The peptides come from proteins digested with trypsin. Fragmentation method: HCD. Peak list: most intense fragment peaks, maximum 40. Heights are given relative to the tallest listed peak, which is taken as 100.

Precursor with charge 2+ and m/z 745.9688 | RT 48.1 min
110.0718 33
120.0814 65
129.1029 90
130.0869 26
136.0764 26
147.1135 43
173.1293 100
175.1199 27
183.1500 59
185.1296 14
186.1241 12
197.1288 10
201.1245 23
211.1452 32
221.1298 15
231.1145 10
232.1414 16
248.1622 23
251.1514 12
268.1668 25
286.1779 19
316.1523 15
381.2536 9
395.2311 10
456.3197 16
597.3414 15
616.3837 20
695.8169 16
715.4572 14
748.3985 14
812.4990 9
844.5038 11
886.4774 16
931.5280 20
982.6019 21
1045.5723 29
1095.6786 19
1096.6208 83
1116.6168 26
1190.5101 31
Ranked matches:
  GKPILGIIDQPVLK [99%]
Formula: C70H123N17O18 | Theoretical neutral mass: 1489.9232 Da | Explained intensity: 24% | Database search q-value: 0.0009 | Observed mass: 1489.923 Da
Fragment annotation: 147.1135 y(1) | 456.3197 y(4) | 812.4990 y(7) | 982.6019 y(9) | 1095.6786 y(10) | 186.1241 b(2) | 616.3837 b(12)^2+ | 129.1029 y(1)-18 | 130.0869 y(1)-17